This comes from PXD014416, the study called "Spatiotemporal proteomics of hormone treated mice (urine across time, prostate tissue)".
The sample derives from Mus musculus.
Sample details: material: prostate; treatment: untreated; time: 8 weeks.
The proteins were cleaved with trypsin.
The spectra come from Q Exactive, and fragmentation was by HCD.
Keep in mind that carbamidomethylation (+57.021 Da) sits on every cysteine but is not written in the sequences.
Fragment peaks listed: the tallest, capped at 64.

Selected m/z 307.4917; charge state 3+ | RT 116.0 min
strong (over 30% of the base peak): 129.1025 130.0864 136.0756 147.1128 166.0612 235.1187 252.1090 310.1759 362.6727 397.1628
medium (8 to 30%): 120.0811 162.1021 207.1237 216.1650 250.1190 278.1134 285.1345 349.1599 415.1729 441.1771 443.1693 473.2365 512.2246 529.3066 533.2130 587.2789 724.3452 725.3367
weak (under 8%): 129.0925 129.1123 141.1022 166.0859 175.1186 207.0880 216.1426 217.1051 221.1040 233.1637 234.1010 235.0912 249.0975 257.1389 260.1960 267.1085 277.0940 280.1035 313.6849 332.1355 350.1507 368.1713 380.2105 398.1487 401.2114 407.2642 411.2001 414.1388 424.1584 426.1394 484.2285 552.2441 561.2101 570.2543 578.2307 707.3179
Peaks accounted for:
- imm(Y), 136.0756
- y1-H2O, 129.1025
- y1-NH3, 130.0864
- y1, 147.1128
- y2, 310.1759
- y5²⁺, 362.6727
- internal-HNY, 415.1729
- y5, 724.3452
- y4, 587.2789
- internal-PHN, 349.1599
- internal-PHNY, 512.2246
- y3, 473.2365
- internal-NYY, 441.1771
- y6²⁺, 411.2001
- internal-HNYY, 578.2307
- y5-NH3, 707.3179
- y4-NH3, 570.2543
Peptide: VPHNYYK
Confidence in the match: 0.99
Alternatives: none
Calculated mass: 919.4552 Da; Mass error: -2.1 ppm; Intensity explained: 51%; Backbone bonds with an ion: 6 of 6; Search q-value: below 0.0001; Protein match: Mucin-2 (Fcgbpl1, E9PVG8); Residues: 960-966; Measured neutral mass: 919.453 Da